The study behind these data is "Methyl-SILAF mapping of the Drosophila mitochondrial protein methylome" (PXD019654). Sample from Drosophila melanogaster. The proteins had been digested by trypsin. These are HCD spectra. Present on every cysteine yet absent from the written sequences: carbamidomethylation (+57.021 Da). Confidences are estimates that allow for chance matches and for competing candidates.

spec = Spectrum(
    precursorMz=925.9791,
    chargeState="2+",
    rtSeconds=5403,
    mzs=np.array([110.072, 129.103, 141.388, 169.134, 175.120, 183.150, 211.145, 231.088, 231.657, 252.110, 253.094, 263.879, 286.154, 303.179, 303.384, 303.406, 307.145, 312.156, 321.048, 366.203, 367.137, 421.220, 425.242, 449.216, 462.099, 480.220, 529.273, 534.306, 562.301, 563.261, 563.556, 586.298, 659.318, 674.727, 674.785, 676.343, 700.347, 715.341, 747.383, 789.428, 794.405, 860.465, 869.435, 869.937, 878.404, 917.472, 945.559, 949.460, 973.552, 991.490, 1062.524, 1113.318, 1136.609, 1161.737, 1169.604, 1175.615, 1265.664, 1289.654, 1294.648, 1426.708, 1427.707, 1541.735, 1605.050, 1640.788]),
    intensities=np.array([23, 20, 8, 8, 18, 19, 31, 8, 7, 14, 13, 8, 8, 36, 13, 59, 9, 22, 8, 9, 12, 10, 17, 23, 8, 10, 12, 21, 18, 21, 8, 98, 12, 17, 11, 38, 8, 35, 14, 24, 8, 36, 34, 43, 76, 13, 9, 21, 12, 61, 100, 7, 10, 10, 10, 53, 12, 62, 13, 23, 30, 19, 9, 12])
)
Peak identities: 175.120 y1, 303.179 y2, 529.273 y4, 586.298 y5, 715.341 y6, 878.404 y7, 991.490 y8, 1062.524 y9, 1175.615 y10, 1289.654 y11, 1426.708 y12, 1541.735 y13, 869.435 y15++, 211.145 b2, 425.242 b4, 562.301 b5, 676.343 b6, 789.428 b7, 860.465 b8, 973.552 b9, 1136.609 b10, 1265.664 b11, 286.154 y2-NH3, 659.318 b6-NH3, 183.150 a2, 534.306 a5, 945.559 a9, 917.472 precursor-NH3++, 252.110 int(HN), 253.094 int(DH), 312.156 int(PVD), 367.137 int(DHN), 449.216 int(PVDH), 480.220 int(DHNL), 563.261 int(PVDHN), 110.072 imm(H), 869.937 y15++ isotope, 1427.707 y12 isotope
Possible peptides:
  IPVDHNLALYEGPEQR - 0.99
Modifications: none; Molecular formula: C82H127N23O26; Backbone bonds with an ion: 14 of 15; Protein: Electron transfer flavoprotein-ubiquinone oxidoreductase (Etf-QO, Q7JWF1); Precursor neutral mass: 1849.944 Da; Order not fixed by the main ion series: P13-E14